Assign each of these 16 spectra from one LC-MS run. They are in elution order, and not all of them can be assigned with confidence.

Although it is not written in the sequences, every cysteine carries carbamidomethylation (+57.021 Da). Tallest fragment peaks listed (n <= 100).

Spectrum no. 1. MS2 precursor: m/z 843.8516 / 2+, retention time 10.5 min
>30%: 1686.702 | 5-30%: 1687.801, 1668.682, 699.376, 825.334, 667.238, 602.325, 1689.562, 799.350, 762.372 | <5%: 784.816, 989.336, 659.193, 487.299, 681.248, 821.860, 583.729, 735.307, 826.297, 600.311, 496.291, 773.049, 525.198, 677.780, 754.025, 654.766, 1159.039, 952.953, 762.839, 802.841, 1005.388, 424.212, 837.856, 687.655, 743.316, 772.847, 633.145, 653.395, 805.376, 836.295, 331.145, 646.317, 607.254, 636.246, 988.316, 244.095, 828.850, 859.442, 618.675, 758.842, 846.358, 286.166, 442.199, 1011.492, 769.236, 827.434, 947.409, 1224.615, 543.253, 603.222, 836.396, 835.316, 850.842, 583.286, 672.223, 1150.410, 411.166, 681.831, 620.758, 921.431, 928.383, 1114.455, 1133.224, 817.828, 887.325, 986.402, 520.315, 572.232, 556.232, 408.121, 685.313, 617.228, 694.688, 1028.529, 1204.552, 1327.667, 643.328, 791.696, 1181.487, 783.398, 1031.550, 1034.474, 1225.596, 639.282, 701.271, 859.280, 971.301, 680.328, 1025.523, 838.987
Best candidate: DSGM(ox)DLSNQPDAIQR plus an aluminium ion in place of three protons (+23.958 Da), site not determined, probability 40% / something else, probability 60%
Peaks accounted for: 487.299 y4, 602.325 y5, 659.193 b6, 699.376 y6, 827.434 y7, 971.301 b9-NH3, 988.316 b9, 1011.492 y9-NH3, 1686.702 parent

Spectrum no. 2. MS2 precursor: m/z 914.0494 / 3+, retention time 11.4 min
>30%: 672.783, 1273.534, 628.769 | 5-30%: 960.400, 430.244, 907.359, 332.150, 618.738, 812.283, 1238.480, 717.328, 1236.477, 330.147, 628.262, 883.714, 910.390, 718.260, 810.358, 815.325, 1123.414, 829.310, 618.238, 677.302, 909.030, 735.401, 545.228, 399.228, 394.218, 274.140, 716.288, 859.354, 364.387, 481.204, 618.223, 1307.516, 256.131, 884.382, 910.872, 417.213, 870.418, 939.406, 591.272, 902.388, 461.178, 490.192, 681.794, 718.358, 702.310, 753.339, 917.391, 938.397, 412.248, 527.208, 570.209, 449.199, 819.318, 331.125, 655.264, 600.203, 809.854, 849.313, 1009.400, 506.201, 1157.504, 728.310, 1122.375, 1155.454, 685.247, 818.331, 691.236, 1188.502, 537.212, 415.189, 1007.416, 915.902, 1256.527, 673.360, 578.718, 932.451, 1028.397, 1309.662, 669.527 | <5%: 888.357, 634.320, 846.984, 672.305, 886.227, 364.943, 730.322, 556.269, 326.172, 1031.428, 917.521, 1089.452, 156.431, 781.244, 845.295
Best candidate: MQDNQTELETTAAANDT(-h2o)SCSCPSAR, probability 20% / MQDNQTELETTAAANDTS(-h2o)CSCPSAR, probability 15% / something else, probability 65%
Positional isomers that this scan does not fully resolve.
Peaks accounted for for the leading candidate: 256.131 internal-PSA, 274.140 internal-TTA, 330.147 y6-H2O²⁺, 430.244 y4, 600.203 b5-NH3, 618.738 y11²⁺, 677.302 y6, 716.288 y14-H2O²⁺, 819.318 y7-H2O, 829.310 b7-H2O, 938.397 y18-H2O²⁺, 960.400 b8, 1007.416 y9, 1089.452 b9, 1236.477 y11, 1273.534 b11-H2O, 1307.516 y12

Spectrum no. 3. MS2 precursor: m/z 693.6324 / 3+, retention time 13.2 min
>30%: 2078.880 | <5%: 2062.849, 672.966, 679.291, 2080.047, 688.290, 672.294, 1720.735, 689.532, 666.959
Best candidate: unassigned

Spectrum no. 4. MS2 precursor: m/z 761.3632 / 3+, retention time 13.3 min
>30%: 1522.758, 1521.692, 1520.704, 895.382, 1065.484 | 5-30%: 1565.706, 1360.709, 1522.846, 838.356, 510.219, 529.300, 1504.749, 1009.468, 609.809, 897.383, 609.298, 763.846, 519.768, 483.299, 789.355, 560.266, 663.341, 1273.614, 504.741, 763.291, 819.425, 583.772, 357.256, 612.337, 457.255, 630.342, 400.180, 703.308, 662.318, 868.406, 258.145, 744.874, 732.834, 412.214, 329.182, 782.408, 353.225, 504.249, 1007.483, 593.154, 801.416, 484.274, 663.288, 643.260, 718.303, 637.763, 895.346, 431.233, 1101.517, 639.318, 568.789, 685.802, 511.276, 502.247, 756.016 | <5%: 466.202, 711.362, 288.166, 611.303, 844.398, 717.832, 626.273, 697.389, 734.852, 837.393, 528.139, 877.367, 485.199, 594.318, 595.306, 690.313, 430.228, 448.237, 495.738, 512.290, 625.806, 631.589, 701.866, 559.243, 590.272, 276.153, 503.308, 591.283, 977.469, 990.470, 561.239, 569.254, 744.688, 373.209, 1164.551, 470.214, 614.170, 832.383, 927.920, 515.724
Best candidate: TVGATVTSTN(deam)GQVGIGDNVSM(ox)EK, probability 95%
Intensity explained: 29%; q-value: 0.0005; Source protein: Outer membrane autotransporter barrel domain protein (Amuc_0687, B2UPY9); Position in protein: 144-166
Peaks accounted for: 258.145 b3, 276.153 y2, 329.182 b4, 373.209 internal-ATVT, 400.180 internal-N(deam)GQV, 412.214 b5-H2O, 430.228 b5, 495.738 y9-H2O²⁺, 504.741 y9²⁺, 510.219 y4, 529.300 b6, 591.283 y5-H2O, 609.298 y5, 612.337 b7-H2O, 630.342 b7, 732.834 y14²⁺, 838.356 y7, 877.367 y8-H2O, 895.382 y8, 977.469 y19²⁺, 990.470 b11, 1065.484 y10, 1101.517 b12-NH3, 1164.551 y11, 1565.706 y15

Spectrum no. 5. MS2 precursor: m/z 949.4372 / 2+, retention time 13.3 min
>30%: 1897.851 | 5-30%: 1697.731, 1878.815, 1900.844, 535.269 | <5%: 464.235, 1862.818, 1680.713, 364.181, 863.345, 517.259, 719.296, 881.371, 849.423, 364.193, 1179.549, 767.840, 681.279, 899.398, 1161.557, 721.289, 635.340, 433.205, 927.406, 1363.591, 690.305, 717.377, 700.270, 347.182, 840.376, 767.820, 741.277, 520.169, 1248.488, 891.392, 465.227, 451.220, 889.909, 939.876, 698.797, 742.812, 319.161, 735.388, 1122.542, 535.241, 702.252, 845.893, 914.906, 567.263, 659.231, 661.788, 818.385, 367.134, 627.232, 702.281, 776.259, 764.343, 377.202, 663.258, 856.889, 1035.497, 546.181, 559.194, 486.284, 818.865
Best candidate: TVYSND(-h2o)GGSWNTVASTEK, probability 45% / TVYSNDGGS(-h2o)WNTVASTEK, probability 15% / TVYS(-h2o)NDGGSWNTVASTEK, probability 15% / something else, probability 25%
Positional isomers that this scan does not fully resolve.
Peaks accounted for for the leading candidate: 364.181 b3, 377.202 y3, 433.205 b4-H2O, 451.220 b4, 464.235 y4, 517.259 y5-H2O, 535.269 y5, 702.281 b7-NH3, 717.377 y7-H2O, 719.296 b7, 735.388 y7, 767.840 y15²⁺, 840.376 y16-H2O²⁺, 849.423 y8, 863.345 b9, 889.909 y17-H2O²⁺, 1035.497 y9, 1122.542 y10, 1161.557 y11-H2O, 1179.549 y11, 1363.591 b13, 1680.713 y16-NH3, 1697.731 y16, 1897.851 parent

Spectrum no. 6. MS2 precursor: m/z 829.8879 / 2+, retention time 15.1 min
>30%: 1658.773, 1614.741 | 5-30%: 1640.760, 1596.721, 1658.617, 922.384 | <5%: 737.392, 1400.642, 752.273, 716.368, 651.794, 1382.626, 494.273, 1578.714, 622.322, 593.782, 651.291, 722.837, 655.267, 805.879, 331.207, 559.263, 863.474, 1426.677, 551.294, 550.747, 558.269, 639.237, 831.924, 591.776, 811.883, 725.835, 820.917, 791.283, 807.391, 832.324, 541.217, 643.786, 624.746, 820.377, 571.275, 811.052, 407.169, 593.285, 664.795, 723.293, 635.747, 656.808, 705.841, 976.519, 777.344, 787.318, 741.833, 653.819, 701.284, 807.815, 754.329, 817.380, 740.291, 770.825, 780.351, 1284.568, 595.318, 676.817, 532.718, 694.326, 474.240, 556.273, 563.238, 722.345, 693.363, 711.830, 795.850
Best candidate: VDVDANNGLAATYGVR with an aluminium ion in place of three protons (+23.958 Da); the site is not settled, probability 40% / something else, probability 60%
Peaks accounted for: 331.207 y3, 494.273 y4, 595.318 y5, 737.392 y7, 752.273 b7, 780.351 y15²⁺, 791.283 b8-H2O, 922.384 b9, 1658.773 parent

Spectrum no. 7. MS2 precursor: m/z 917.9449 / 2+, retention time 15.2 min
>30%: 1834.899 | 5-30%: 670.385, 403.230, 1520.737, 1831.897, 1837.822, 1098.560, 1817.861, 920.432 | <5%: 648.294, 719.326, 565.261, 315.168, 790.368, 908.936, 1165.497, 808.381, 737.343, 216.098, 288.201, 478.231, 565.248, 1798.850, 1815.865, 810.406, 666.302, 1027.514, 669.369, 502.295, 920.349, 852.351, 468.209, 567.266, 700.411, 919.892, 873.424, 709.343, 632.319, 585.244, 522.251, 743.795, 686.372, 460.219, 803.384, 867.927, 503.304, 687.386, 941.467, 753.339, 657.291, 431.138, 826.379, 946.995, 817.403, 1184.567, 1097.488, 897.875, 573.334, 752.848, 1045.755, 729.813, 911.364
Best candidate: unknown

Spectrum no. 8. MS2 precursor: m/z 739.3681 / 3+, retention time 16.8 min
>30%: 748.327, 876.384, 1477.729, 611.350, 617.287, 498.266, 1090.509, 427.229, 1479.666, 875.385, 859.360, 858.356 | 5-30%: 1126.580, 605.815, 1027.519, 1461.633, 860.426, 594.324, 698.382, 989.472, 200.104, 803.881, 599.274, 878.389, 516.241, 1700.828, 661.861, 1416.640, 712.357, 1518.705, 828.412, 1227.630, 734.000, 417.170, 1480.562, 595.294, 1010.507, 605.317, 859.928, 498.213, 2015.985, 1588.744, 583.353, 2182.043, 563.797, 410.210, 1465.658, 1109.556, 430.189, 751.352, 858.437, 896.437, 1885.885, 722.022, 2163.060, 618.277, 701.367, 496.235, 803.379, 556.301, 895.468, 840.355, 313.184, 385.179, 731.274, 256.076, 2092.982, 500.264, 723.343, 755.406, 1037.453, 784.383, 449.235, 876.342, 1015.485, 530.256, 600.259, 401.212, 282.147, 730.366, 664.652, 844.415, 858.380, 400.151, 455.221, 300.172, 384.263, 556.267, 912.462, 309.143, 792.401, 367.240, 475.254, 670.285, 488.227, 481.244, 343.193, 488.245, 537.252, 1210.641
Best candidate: AQLNAISGTGNVTIQMTDAS(-h2o)NK, probability 75% / AQLNAISGTGNVTIQMTD(-h2o)ASNK, probability 10% / something else, probability 15%
Positional isomers that this scan does not fully resolve.
Source protein: Outer membrane autotransporter barrel domain protein (Amuc_0687, B2UPY9); Position in protein: 64-85
Peaks accounted for for the leading candidate: 200.104 b2, 309.143 y6²⁺, 313.184 b3, 401.212 y4, 427.229 b4, 430.189 y8-NH3²⁺, 481.244 b5-NH3, 498.266 b5, 516.241 y5, 537.252 y10-NH3²⁺, 583.353 a6, 594.324 b6-NH3, 595.294 y11²⁺, 599.274 y6-H2O, 600.259 y6-NH3, 611.350 b6, 617.287 y6, 698.382 b7, 748.327 y7, 751.352 y15-NH3²⁺, 755.406 b8, 803.379 y16²⁺, 858.380 y8-H2O, 859.360 y8-NH3, 859.928 y17²⁺, 860.426 y17²⁺ iso1, 876.384 y8, 895.468 b10-H2O, 896.437 b10-NH3, 989.472 y9, 1027.519 b11, 1090.509 y10, 1109.556 b12-NH3, 1126.580 b12, 1227.630 b13, 1518.705 y15, 1588.744 y16-NH3, 1700.828 y17-H2O, 1885.885 y19-H2O

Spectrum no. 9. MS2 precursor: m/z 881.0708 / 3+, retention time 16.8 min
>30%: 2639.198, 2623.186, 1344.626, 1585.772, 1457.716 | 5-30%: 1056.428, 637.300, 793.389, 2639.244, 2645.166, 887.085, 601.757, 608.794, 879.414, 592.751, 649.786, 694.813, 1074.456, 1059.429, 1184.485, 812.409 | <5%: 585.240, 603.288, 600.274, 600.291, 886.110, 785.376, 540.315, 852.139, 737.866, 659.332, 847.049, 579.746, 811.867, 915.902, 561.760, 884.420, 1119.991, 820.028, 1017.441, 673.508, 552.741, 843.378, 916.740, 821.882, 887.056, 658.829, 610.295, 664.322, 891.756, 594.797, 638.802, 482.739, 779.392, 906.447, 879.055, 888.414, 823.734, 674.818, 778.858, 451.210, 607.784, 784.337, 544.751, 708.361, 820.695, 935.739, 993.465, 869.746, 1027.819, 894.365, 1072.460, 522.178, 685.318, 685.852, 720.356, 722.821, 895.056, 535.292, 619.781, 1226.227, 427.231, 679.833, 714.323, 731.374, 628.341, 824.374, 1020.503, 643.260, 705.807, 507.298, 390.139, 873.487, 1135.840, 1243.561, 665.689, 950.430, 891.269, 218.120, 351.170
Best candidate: VVAQHNYM(ox)SGLGALQGDT(-h2o)SNDYFR, probability 20% / VVAQHNYM(ox)SGLGALQGDTS(-h2o)NDYFR, probability 15% / something else, probability 65%
Positional isomers that this scan does not fully resolve.
Peaks accounted for for the leading candidate: 507.298 a5, 535.292 b5, 592.751 y10²⁺, 600.274 y4, 608.794 b11²⁺, 637.300 b12²⁺, 714.323 y5, 720.356 b14-H2O²⁺, 784.337 y6-NH3, 793.389 b15²⁺, 812.409 b7, 879.414 b17²⁺, 1056.428 y9, 1184.485 y10, 1344.626 b13, 1457.716 b14, 1585.772 b15

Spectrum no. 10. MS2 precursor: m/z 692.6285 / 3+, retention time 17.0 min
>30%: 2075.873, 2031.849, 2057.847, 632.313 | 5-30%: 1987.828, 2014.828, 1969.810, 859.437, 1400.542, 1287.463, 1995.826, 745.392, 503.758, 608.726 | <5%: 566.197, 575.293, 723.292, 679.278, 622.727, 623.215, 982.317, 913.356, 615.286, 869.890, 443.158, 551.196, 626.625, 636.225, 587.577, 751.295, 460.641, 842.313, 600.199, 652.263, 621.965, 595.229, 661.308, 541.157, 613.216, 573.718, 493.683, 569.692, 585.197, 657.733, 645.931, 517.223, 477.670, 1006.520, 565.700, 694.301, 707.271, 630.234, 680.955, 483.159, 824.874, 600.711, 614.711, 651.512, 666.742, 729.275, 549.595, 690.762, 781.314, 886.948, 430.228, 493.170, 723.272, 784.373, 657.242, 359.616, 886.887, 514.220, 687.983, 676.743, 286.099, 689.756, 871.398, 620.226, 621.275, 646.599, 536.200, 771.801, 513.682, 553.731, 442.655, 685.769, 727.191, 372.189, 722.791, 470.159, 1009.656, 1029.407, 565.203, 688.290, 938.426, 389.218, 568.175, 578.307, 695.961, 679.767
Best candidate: DTSFHNETNFNLGWQNK and an aluminium ion in place of three protons (+23.958 Da), position not fixed by the fragments, probability 40% / something else, probability 60%
Peaks accounted for: 286.099 b3-H2O, 372.189 y3-NH3, 389.218 y3, 430.228 y7²⁺, 470.159 b8-NH3²⁺, 503.758 y8²⁺, 575.293 y4, 600.711 b10-NH3²⁺, 615.286 y5-NH3, 632.313 y5, 657.242 b11-H2O²⁺, 657.733 b11-NH3²⁺, 722.791 b12²⁺, 745.392 y6, 751.295 b13²⁺, 859.437 y7, 886.887 y14²⁺, 1006.520 y8, 2075.873 parent

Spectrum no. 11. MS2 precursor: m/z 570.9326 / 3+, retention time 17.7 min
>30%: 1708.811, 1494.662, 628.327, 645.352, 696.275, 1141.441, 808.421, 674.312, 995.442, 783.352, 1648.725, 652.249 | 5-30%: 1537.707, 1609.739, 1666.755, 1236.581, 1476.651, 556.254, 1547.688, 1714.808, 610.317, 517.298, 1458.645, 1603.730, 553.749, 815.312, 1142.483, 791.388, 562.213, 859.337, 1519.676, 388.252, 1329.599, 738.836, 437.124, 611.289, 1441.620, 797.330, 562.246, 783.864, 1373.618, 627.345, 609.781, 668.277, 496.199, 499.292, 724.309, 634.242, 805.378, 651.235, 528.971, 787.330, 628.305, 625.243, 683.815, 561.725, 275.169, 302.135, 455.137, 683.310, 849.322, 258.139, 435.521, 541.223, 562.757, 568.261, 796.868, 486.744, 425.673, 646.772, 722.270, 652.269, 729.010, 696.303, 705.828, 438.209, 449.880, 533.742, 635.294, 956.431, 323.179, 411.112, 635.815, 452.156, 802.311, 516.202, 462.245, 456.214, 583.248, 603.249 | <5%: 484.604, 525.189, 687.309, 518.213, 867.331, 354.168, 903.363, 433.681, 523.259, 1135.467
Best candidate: TAEELTAYYQELQK with an aluminium ion in place of three protons (+23.958 Da) (unlocalised), probability 90%
Peaks accounted for: 275.169 y2, 302.135 b3, 323.179 y5²⁺, 388.252 y3, 437.124 b4-H2O, 455.137 b4, 499.292 y4-H2O, 517.298 y4, 627.345 y5-H2O, 628.327 y5-NH3, 645.352 y5, 791.388 y6-NH3, 796.868 y13-NH3²⁺, 805.378 y13²⁺, 808.421 y6, 903.363 b8, 1609.739 y13

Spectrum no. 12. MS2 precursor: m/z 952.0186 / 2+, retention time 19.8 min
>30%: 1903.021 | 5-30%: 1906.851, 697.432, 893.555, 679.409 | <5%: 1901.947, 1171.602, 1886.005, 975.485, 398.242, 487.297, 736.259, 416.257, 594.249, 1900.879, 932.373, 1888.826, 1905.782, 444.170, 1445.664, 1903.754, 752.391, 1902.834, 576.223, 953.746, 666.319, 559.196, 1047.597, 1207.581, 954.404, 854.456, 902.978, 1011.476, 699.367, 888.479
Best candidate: VGIQVSDAS(-h2o)GNPVPLAQLR, probability 30% / something else, probability 70%
Peaks accounted for: 398.242 b4, 416.257 y3, 487.297 y4, 697.432 y6, 699.367 b7, 752.391 b8-H2O, 893.555 y8, 1047.597 y10-NH3

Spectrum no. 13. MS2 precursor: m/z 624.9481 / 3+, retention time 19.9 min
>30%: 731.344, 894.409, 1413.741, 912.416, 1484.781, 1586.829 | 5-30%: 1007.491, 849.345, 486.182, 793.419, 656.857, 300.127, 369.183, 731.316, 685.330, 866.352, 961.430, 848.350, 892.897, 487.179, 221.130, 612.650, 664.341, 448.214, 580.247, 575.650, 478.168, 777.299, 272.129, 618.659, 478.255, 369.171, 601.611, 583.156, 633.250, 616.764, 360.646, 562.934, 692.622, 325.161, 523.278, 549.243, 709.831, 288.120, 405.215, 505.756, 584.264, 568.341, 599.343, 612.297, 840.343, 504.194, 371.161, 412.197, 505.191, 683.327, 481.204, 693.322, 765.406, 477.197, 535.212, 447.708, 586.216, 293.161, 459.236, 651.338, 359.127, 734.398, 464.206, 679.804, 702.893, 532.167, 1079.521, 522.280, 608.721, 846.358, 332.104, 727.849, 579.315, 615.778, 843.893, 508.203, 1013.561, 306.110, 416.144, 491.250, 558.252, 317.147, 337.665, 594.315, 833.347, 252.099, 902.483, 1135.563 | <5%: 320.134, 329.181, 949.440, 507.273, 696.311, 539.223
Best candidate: ADTDTFSGALYGT(-h2o)WTER, probability 60% / ADTDTFSGALYGTWT(-h2o)ER, probability 20% / ADTDTFSGALYGTWTE(-h2o)R, probability 10% / something else, probability 10%
Positional isomers that this scan does not fully resolve.
Source protein: Outer membrane autotransporter barrel domain protein (Amuc_0687, B2UPY9); Position in protein: 885-901
Peaks accounted for for the leading candidate: 288.120 b3, 329.181 internal-SGAL, 337.665 y5²⁺, 405.215 y3, 447.708 y7²⁺, 486.182 b5-H2O, 504.194 b5, 562.934 y15³⁺, 633.250 b6-H2O, 685.330 y12²⁺, 731.344 y6, 777.299 b8-H2O, 843.893 y15²⁺, 848.350 b9-H2O, 866.352 b9, 892.897 y16-NH3²⁺, 894.409 y7, 961.430 b10-H2O, 1007.491 y8, 1135.563 y10

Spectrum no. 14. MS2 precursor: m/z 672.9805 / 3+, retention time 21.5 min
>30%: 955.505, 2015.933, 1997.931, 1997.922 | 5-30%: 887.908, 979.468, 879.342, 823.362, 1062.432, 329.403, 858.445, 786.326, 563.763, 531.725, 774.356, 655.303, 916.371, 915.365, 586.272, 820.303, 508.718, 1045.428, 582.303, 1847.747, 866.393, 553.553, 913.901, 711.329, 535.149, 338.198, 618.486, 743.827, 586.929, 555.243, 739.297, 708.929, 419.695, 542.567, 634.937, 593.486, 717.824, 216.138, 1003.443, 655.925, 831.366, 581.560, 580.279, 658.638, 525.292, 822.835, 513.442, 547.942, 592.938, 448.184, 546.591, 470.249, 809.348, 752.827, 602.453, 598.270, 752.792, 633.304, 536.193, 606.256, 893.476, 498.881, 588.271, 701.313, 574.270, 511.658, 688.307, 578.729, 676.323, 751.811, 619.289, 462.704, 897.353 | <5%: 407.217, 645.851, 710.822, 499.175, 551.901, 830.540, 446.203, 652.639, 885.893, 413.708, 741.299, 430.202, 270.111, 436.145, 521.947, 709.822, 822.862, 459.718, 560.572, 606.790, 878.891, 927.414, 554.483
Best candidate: ELLNEYEFPGDDTPIIK and an aluminium ion in place of three protons (+23.958 Da), position not fixed by the fragments, probability 40% / something else, probability 60%
Peaks accounted for: 786.326 b6, 831.366 y14²⁺, 887.908 y15²⁺, 897.353 b7-H2O, 915.365 b7, 916.371 b7 iso1, 955.505 y9, 1062.432 b8

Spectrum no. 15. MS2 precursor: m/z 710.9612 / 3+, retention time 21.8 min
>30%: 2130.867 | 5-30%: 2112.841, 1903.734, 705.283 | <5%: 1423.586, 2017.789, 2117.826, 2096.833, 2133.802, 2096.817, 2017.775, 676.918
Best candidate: LNGDAQDTIVDMLENCER, carrying a calcium ion in place of two protons (+37.947 Da) at an undetermined site, probability 30% / something else, probability 70%
Peaks accounted for: 705.283 parent-NH3³⁺, 1903.734 y16, 2017.789 y17, 2130.867 parent

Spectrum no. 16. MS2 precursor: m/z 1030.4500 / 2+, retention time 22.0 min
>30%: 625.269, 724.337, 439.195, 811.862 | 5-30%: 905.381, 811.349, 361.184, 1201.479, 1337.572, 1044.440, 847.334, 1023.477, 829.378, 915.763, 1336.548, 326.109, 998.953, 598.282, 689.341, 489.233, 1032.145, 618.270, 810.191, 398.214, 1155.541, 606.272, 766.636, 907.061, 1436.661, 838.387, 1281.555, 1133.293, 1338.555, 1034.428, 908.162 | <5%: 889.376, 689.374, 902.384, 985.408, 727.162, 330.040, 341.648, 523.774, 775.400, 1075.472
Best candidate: GN(-nh3)GNIWVGGM(ox)GIWDDQDAR, probability 35% / GNGN(-nh3)IWVGGM(ox)GIWDDQDAR, probability 35% / something else, probability 30%
Positional isomers that this scan does not fully resolve.
Peaks accounted for for the leading candidate: 326.109 b4, 361.184 y3, 439.195 b5, 489.233 y4, 625.269 b6, 724.337 b7, 811.349 y14²⁺, 838.387 b9, 905.381 y7, 985.408 b10, 1075.472 y9, 1155.541 b12, 1336.548 y12

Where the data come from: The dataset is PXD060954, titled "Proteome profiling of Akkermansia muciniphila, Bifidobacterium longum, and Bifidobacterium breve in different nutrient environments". Species sampled: Akkermansia muciniphila ATCC BAA-835. The study asks how glycans shape growth and protein expression of Akkermansia muciniphila, Bifidobacterium breve and Bifidobacterium longum in monoculture and pairwise co-culture. Cultures were grown anaerobically for 24 h in BHI base medium alone or with glucose + N-acetylglucosamine, mucin or arabinoxylan, with three biological replicates each, and analysed by label-free proteomics. Sample details: strain: ATCC BAA-835; treatment: monoculture; medium: BHI base medium; material: cell pellet; time: 24 h. Protease used: trypsin. Measurements were performed with timsTOF Pro as the instrument.